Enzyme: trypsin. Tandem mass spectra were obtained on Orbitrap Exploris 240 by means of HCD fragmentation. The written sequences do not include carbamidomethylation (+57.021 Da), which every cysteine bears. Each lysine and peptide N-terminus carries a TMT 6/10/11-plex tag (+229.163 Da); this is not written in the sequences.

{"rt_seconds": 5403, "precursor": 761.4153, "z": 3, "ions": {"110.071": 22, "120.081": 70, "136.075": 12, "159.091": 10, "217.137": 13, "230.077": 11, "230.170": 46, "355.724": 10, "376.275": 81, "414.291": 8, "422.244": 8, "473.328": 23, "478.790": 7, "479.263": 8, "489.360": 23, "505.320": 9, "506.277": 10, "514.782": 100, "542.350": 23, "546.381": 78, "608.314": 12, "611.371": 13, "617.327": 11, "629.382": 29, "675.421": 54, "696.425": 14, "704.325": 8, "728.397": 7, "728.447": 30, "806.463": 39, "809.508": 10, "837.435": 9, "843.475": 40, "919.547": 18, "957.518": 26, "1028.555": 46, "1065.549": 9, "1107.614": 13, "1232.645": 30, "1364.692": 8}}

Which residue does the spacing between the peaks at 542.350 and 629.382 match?
Subtraction gives 87.032, which matches the residue mass of serine (S) (87.032).

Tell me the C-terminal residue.
The residue is lysine (K).

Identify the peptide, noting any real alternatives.
ALQSVDNAFGMLMEGLK [99%]

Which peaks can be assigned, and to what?
376.275 y1, 489.360 y2, 546.381 y3, 675.421 y4, 806.463 y5, 919.547 y6, 1107.614 y8, 414.291 b2, 542.350 b3, 629.382 b4, 728.447 b5, 843.475 b6, 957.518 b7, 1028.555 b8, 1232.645 b10, 611.371 b4-H2O, 230.077 internal DN, 120.081 Imm-F, 230.170 whole tag

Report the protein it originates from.
Ectonucleotide pyrophosphatase/phosphodiesterase family member 3 (Enpp3, Q6DYE8), residues 341 to 357.

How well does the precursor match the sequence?
The calculated m/z is 761.4145, so the error is +1.1 ppm.